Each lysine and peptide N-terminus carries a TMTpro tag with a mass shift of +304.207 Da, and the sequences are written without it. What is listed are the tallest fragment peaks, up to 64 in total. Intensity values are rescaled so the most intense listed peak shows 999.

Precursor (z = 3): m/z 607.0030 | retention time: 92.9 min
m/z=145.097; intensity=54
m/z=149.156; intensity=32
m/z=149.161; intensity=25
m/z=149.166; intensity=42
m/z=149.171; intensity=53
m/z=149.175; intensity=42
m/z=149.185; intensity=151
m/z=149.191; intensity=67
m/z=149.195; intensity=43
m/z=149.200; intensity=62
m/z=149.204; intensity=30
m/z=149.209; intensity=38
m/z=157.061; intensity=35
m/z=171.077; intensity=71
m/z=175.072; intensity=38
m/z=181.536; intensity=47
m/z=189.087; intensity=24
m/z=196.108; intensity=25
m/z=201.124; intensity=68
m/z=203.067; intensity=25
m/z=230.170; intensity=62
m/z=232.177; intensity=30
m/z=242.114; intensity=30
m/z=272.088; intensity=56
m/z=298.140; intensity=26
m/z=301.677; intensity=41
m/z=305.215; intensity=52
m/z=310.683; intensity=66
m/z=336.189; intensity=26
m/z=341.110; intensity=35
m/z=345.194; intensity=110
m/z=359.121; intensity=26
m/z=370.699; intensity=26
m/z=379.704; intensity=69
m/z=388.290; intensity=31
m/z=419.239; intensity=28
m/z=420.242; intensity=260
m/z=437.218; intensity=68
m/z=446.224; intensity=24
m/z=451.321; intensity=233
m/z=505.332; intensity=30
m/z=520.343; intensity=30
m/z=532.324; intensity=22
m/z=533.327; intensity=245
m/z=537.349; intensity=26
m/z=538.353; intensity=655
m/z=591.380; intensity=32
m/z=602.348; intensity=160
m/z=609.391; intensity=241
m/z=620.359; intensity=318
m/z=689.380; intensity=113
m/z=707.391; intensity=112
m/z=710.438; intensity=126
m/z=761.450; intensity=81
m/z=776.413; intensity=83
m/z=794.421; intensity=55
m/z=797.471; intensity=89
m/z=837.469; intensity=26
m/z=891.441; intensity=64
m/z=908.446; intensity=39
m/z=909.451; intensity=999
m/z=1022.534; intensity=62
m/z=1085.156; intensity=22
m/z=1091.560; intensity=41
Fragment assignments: 909.451 b6, 538.353 y2, 620.359 b3, 420.242 b1, 533.327 b2, 609.391 y3, 451.321 y1, 602.348 b3-18, 710.438 y4, 689.380 b4-18, 707.391 b4, 797.471 y5, 776.413 b5-18, 171.077 internal ST-18, 201.124 internal LS, 891.441 b6-18, 1022.534 b7, 794.421 b5, 305.215 intact tag, 1091.560 b8-18, 175.072 internal SS, 157.061 internal SS-18, 591.380 y3-18, 505.332 a2, 520.343 y2-18, 203.067 internal SD, 189.087 internal ST
Assignment: DLSSSDLSTASK (prob. 99%)
Formula: C64[13C]14H133N15[15N]4O29; Error: +0.2 ppm; Explained intensity: 72%; Protein: Pregnancy zone protein (Pzp, Q61838); Residues whose order the peaks leave open: none

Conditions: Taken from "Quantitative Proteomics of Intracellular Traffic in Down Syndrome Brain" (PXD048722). Sample organism: Mus musculus. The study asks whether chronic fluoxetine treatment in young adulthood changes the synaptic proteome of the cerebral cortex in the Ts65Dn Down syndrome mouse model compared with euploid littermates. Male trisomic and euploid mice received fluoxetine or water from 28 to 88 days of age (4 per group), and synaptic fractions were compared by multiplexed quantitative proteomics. Cortex synaptic (Triton-insoluble) fraction; urea/thiourea extraction, barocycler trypsin digestion, TMTpro 16plex labelling, high-pH reversed-phase fractionation with concatenation; nanoLC C18 on Orbitrap Eclipse with FAIMS (CV -45/-60/-75), HCD MS2. Protease for the digest: trypsin.